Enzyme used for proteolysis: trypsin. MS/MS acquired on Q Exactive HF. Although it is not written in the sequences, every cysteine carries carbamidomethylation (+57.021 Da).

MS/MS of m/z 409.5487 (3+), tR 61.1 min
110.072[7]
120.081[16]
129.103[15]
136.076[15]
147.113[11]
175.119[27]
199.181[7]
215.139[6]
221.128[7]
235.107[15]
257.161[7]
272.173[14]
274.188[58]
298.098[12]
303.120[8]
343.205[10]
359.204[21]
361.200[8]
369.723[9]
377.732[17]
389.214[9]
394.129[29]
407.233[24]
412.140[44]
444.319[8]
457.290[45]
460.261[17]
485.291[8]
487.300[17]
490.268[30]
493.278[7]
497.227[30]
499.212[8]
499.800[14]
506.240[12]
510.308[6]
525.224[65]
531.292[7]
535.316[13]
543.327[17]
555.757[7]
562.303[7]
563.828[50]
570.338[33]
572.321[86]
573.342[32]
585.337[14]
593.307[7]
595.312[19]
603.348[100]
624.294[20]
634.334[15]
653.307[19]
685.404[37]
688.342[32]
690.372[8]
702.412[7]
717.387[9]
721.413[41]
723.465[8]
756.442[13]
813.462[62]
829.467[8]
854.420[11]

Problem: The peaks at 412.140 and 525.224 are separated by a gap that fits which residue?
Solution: For a gap of 113.084, the match is leucine or isoleucine (L/I), with residue mass 113.084.

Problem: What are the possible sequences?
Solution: HCNLVLTDVR (firm)

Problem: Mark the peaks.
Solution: [(110.072, "H immonium"), (175.119, "y1"), (257.161, "y2-NH3"), (274.188, "y2"), (298.098, "b2"), (389.214, "y3"), (394.129, "b3-H2O"), (412.140, "b3"), (490.268, "y4"), (497.227, "a4"), (525.224, "b4"), (585.337, "y5-H2O"), (603.348, "y5"), (624.294, "b5"), (702.412, "y6")]